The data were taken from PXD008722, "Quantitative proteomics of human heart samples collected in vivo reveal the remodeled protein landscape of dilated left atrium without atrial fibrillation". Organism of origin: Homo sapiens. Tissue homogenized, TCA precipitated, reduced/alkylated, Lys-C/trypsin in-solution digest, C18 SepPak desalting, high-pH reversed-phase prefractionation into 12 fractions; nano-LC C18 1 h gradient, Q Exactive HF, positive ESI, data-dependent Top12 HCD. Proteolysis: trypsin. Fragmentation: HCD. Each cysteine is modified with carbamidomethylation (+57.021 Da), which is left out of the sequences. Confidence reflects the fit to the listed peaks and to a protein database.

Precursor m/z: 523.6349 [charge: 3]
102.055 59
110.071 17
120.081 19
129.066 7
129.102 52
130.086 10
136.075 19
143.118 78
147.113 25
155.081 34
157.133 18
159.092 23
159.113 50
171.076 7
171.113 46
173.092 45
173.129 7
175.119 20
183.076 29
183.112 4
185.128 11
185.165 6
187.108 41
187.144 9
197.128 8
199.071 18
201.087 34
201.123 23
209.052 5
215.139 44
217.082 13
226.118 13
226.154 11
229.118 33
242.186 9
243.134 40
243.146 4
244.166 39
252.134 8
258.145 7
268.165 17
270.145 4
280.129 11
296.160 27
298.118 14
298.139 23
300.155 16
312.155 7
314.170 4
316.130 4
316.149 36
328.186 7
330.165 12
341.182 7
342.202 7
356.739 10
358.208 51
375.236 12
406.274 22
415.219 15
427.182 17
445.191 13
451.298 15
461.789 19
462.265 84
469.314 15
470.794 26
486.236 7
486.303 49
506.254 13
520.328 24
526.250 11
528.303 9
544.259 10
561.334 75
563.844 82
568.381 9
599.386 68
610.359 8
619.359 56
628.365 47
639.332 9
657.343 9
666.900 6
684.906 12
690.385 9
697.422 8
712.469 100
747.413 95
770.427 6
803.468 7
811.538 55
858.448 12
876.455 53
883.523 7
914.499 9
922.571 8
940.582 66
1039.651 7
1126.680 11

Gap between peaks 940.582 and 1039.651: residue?
Peak-to-peak difference 99.069; matches valine (V), residue mass 99.068.

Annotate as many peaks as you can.
147.11	y1 +K
244.17	y2 +P
358.21	y3 +N
486.30	y4 +K
599.39	y5 +I
712.47	y6 +L
356.74	y6(2+)
811.54	y7 +V
406.27	y7(2+)
940.58	y8 +E
470.79	y8(2+)
1039.65	y9 +V
520.33	y9(2+)
1126.68	y10 +S
563.84	y10(2+)
628.37	y11(2+) +E
684.91	y12(2+) +L
201.09	b2 +EA
314.17	b3 +L
129.10	y1-H2O
130.09	y1-NH3
226.15	y2-H2O
341.18	y3-NH3
922.57	y8-H2O
461.79	y8-H2O(2+)
619.36	y11-H2O(2+)
183.08	b2-H2O
296.16	b3-H2O
102.06	a1
173.09	a2
157.13	int. AL-CO
159.11	int. SV-CO
185.13	int. AL
187.11	int. SV
199.07	int. ES-H2O
201.12	int. VE-CO
215.14	int. LE-CO
217.08	int. ES
229.12	int. VE
242.19	int. IK
243.13	int. LE
243.15	int. KN
298.14	int. ESV-H2O
312.16	int. LES-H2O
316.15	int. ESV
328.19	int. VEV
330.17	int. LES
342.20	int. EVL
415.22	int. SVEV
445.19	int. ESVE
469.31	int. LIKN

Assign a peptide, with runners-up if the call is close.
EALESVEVLIKNPK
Confidence: high